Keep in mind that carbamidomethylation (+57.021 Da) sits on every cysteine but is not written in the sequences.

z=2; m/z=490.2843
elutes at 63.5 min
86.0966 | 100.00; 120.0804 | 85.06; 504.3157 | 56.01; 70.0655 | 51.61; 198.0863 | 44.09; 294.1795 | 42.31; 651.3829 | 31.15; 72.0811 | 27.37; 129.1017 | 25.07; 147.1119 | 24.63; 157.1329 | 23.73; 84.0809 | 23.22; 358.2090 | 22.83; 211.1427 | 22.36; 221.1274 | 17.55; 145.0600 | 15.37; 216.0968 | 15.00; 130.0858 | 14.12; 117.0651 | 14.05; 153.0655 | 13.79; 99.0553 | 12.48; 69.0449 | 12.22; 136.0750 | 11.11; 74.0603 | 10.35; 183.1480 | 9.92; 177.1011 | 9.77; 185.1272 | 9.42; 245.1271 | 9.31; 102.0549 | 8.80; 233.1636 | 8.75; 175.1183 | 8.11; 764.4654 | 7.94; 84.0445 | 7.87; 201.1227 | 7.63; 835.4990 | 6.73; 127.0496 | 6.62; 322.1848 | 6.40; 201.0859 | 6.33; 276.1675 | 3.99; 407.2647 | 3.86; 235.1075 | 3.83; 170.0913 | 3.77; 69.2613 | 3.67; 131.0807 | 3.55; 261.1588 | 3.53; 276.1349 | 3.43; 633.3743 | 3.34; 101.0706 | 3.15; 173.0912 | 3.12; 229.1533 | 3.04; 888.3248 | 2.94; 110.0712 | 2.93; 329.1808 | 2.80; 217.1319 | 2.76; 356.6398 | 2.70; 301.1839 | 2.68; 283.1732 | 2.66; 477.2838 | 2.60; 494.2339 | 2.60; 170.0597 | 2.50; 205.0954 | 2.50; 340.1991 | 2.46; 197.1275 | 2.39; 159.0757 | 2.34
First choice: GSALFPLFK
Probability: 99%
Mods: none
Elemental formula: C49H74N10O11
Mass error: +0.2 ppm
Explained intensity: 77%
Cleavages seen: 7 of 8
Protein's organism: Phaeodactylum tricornutum
Neutral mass: 978.554 Da
Order taken from the database: G1-S2
Ions assigned: Imm-P = 70.0655; Imm-K-NH3 = 84.0809; Imm-L/I = 86.0966; a2 = 117.0651; Imm-F = 120.0804; b2-H2O = 127.0496; y1-H2O = 129.1017; y1-NH3 = 130.0858; SA-CO internal = 131.0807; b2 = 145.0600; y1 = 147.1119; AL-CO internal = 157.1329; SA internal = 159.0757; PL-CO internal = 183.1480; AL internal = 185.1272; b3-H2O = 198.0863; PL internal = 211.1427; b3 = 216.0968; FP-CO internal = 217.1319; LF-CO internal = 233.1636; FP internal = 245.1271; LF internal = 261.1588; y2-H2O = 276.1675; y2 = 294.1795; a4 = 301.1839; b4 = 329.1808; LFP internal = 358.2090; y3 = 407.2647; y4 = 504.3157; y5 = 651.3829; y6 = 764.4654; y7 = 835.4990

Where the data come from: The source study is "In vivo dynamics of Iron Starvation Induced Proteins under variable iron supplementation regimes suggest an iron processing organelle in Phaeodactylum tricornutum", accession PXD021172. The biological material was derived from Phaeodactylum tricornutum. The sample: material: cells. Digestion: trypsin. Acquisition was done on Q Exactive Plus.